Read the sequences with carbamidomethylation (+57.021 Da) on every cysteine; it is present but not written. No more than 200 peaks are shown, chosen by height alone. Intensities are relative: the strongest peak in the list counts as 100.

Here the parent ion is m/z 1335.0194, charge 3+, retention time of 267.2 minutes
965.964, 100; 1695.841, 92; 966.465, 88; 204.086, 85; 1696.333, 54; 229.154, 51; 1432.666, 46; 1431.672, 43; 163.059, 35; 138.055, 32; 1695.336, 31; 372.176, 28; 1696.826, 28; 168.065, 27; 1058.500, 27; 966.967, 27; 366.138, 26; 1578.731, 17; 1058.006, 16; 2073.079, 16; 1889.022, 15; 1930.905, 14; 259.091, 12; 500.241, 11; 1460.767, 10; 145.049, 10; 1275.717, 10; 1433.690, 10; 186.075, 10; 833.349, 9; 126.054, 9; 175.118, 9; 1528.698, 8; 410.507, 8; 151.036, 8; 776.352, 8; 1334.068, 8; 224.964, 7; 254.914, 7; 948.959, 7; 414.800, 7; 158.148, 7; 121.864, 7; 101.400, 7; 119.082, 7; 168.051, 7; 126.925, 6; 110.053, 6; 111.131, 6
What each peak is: 175.118 = y_1 +R; 833.349 = y_6; 1431.672 = y_12; 1578.731 = y_13 +F; 1930.905 = y_17; 965.964 = y_17++; 1058.006 = y_19++ +PS; 1695.336 = y_31++; 259.091 = b_2 +EE; 372.176 = b_3 +I; 966.465 = y_17++ isotope; 966.967 = y_17++ 2nd isotope; 1058.500 = y_19++ isotope; 1432.666 = y_12 isotope; 1695.841 = y_31++ isotope; 1696.333 = y_31++ 2nd isotope; 1696.826 = y_31++ 3rd isotope
Possible peptides:
  EEILQPPEPHPVPPILTPSPPSAFPTVTTVWQDNDR at M+1 [good, 85%]
Chemical formula: C183H277N45O56
Explained intensity: 57%
From protein: Tyrosine-protein phosphatase non-receptor type 12 (PTPN12, Q05209)
Protein's organism: Homo sapiens
Measured neutral mass: 4002.036 Da (M+1 peak)
Residues the ladder does not order: L4-Q5, P6-T17, P18-S19, P20-A23, P25-V30, W31-D35

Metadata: Taxonomy: Homo sapiens. Sample details: fraction: 03. Protein digestion was performed with trypsin. Dissociation method: HCD.